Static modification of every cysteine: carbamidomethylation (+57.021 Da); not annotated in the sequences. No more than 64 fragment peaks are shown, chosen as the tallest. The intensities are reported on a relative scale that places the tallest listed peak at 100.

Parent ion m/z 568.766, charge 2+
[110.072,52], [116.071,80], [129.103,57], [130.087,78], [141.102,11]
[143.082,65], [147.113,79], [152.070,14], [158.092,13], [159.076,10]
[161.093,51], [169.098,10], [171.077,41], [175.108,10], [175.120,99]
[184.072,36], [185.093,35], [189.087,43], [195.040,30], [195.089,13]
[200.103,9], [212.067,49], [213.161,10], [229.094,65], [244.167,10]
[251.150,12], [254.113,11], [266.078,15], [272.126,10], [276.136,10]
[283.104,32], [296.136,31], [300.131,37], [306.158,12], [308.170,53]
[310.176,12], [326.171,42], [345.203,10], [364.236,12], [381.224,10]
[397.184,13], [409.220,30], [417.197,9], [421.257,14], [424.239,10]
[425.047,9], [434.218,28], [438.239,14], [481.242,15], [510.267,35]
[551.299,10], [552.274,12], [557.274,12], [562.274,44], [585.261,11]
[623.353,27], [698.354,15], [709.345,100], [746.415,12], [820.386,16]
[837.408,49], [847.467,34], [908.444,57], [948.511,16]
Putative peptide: NNAQFQQMR
Est. probability: 99%
PTMs: none
Cleavages seen: 7 of 8
Species: Neurospora crassa
Neutral mass: 1135.517 Da
Identified fragments: 158.092 is y1-NH3, 175.120 is y1, 212.067 is b2-NH3, 229.094 is b2, 283.104 is b3-NH3, 300.131 is b3, 306.158 is y2, 417.197 is y3-NH3, 434.218 is y3, 562.274 is y4, 709.345 is y5, 820.386 is y6-NH3, 837.408 is y6, 908.444 is y7

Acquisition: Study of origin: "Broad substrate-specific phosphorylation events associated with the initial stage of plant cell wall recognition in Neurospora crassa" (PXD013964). Taxon: Neurospora crassa. Sample conditions: strain: FGSC 2489; genotype: wild type; medium: Vogel's salts, pre-grown on 2% sucrose; treatment: D-galacturonic acid + L-rhamnose; dose: 1 mM each; time: 2 minute. Proteolytic enzyme: trypsin. The data come from Q Exactive.